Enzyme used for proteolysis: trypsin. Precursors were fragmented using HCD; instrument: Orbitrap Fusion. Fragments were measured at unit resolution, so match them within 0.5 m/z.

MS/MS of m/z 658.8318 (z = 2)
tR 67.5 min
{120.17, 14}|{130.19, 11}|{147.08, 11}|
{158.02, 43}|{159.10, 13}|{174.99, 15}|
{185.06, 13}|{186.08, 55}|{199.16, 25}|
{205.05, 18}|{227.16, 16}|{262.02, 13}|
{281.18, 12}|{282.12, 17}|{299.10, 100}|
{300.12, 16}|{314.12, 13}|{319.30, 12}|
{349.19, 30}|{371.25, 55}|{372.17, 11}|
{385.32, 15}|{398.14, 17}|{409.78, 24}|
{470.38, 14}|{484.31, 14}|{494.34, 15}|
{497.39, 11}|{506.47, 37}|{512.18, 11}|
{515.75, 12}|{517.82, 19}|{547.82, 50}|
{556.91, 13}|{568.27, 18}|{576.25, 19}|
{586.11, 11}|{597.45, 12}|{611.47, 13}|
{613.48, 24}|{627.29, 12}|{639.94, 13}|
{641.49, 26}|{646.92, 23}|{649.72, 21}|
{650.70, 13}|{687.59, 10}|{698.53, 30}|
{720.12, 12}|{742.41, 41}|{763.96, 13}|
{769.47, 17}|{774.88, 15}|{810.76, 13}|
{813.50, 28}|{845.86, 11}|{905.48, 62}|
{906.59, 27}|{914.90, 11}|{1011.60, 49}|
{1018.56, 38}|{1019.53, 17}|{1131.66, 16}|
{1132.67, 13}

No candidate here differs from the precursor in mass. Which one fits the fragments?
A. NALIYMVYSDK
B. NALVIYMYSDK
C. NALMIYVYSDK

A
The b and y ion matches total 12 for A, 9 for B and 9 for C.

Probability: 99%
Fragment annotation: 147.08 = y1; 158.02 = a2; 186.08 = b2; 281.18 = b3-H2O; 282.12 = b3-NH3; 299.10 = b3; 349.19 = y3; 512.18 = y4; 611.47 = y5; 649.72 = prec-H2O(2+); 742.41 = y6; 905.48 = y7; 906.59 = y7+i; 1018.56 = y8; 1019.53 = y8+i; 1131.66 = y9; 1132.67 = y9+i